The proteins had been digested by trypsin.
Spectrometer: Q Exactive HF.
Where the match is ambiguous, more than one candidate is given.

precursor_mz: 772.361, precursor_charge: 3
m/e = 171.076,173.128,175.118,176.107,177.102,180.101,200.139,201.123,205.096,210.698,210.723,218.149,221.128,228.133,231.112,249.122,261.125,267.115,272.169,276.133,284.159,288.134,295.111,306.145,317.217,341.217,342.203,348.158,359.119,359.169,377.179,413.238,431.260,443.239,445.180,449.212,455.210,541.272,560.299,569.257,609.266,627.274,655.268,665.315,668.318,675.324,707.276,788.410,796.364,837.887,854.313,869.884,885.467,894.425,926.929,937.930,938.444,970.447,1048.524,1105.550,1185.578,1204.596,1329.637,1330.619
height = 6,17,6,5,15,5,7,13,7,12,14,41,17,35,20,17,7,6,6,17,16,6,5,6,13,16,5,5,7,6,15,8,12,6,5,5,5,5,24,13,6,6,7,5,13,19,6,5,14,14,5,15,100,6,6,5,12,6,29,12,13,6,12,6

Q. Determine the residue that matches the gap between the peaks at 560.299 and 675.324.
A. The step is 115.025; aspartate (D) has residue mass 115.027 and matches it.

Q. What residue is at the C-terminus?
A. Lysine, i.e. K.

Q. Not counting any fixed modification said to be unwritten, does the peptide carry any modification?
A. Yes, modified as follows: oxidation on M7.

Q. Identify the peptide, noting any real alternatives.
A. AGFTSIM(ox)FDGSHYPIDENVAK 99%

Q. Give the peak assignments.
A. 177.102 (int. GF-CO), 200.139 (y2-H2O), 201.123 (y2-NH3), 205.096 (int. GF), 218.149 (y2), 221.128 (int. FT-CO), 231.112 (int. FT-H2O), 249.122 (int. FT), 261.125 (int. IM(ox)), 267.115 (int. M(ox)F-CO), 276.133 (b3), 288.134 (int. GFT-H2O), 295.111 (int. M(ox)F), 306.145 (int. GFT), 317.217 (y3), 348.158 (int. SIM(ox)), 359.119 (int. DEN), 359.169 (b4-H2O), 377.179 (b4), 431.260 (y4), 443.239 (y8++), 445.180 (int. GSHY), 455.210 (int. PIDE), 560.299 (y5), 569.257 (int. PIDEN), 665.315 (y12++), 668.318 (int. PIDENV), 675.324 (y6), 788.410 (y7), 796.364 (y14++), 837.887 (y15-CH4SO++), 869.884 (y15++), 885.467 (y8), 1048.524 (y9), 1185.578 (y10), 1329.637 (y12), 1330.619 (y12 13C)

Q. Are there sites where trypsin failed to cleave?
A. It has none.

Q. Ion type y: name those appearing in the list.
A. y2, y3, y4, y5, y6, y7, y8, y9, y10, y12, y14 and y15.

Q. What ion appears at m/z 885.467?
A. The ion y8 gives the peak at m/z 885.467; it corresponds to the last 8 residues (PIDENVAK), charge 1+.

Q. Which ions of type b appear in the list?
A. b3 and b4.